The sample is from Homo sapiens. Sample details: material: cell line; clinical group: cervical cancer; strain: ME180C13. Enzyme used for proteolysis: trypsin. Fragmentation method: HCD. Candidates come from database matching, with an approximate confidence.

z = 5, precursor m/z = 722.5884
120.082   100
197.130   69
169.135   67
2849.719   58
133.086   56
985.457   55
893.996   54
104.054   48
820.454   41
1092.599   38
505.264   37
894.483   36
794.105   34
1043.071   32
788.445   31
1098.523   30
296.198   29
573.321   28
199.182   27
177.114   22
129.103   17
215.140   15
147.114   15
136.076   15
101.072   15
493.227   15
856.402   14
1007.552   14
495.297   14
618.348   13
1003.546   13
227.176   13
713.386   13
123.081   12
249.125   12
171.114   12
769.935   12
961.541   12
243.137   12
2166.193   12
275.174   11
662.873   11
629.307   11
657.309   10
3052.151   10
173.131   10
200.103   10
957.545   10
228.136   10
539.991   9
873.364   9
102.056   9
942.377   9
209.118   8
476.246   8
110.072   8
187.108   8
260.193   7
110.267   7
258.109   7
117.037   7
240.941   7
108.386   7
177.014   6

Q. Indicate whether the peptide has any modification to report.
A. Nope.

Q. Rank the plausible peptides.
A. ILDDEAAQELMPVVAGAVFTLTAHLSQAVLTEQK, probability 99%

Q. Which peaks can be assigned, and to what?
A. y1 at 147.114; y2 at 275.174; y4 at 505.264; y5 at 618.348; y7 at 788.445; y9 at 1003.546; y12^2 at 662.873; y13^2 at 713.386; y14^2 at 769.935; y15^2 at 820.454; y16^2 at 893.996; y19^2 at 1007.552; y20^2 at 1043.071; y21^2 at 1092.599; y23^3 at 794.105; b2 at 227.176; b6 at 657.309; b8 at 856.402; b9 at 985.457; b10 at 1098.523; y1-H2O at 129.103; y21-H2O at 2166.193; a2 at 199.182; int(PV-CO) at 169.135; int(VA) at 171.114; int(PV) at 197.130; int(AQ) at 200.103; int(TL) at 215.140; int(VAG) at 228.136; int(EL) at 243.137; int(FT) at 249.125; int(QE) at 258.109; int(PVV) at 296.198; int(PVVAGA) at 495.297; imm. Q at 101.072; imm. E at 102.056; imm. M at 104.054; imm. H at 110.072; imm. F at 120.082